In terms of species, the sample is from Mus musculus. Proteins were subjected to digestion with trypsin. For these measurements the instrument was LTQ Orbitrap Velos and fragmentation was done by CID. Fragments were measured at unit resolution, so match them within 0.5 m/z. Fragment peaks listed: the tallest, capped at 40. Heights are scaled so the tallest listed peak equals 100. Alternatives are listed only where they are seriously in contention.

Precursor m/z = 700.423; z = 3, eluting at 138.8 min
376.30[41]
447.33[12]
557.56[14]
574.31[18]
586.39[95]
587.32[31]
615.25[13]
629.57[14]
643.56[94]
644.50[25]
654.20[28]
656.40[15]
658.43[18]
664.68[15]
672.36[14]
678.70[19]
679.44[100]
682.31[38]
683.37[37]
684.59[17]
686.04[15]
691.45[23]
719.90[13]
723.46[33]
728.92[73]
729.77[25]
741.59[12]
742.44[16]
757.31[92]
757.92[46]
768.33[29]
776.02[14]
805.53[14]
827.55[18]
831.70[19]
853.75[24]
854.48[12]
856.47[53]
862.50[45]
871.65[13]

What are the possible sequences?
{"[TMT6plex]-VDLSVLPAFDAVGPLK[TMT6plex]": "almost certain"}

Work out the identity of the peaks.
[(376.30, "y1"), (557.56, "b3"), (574.31, "y9^2+"), (586.39, "y3"), (587.32, "y3 isotope"), (643.56, "y4"), (728.92, "b12^2+ or y12^2+"), (742.44, "y5"), (757.31, "b13^2+"), (853.75, "b15-18^2+"), (856.47, "b6"), (862.50, "b15^2+")]

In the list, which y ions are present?
y1, y3, y4, y5 and y9.